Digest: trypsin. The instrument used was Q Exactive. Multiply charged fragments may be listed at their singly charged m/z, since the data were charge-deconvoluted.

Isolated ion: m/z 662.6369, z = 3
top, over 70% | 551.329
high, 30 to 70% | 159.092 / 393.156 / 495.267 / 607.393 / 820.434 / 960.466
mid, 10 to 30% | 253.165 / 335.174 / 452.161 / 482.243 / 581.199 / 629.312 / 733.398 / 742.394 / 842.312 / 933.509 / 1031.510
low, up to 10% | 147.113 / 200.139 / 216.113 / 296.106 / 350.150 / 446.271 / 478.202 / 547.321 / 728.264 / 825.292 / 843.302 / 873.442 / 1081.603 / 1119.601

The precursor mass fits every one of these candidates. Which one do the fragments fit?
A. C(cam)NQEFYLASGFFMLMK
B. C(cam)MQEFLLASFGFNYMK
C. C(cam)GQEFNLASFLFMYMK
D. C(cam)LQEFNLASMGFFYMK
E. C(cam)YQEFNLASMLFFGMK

Option E, C(cam)YQEFNLASMLFFGMK.

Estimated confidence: very strong
Peaks accounted for: 147.11: y1, 296.11: a2, 335.17: y3, 452.16: b3, 482.24: y4, 581.20: b4, 629.31: y5, 728.26: b5, 742.39: y6, 825.29: b6-17, 842.31: b6, 873.44: y7, 960.47: y8, 1031.51: y9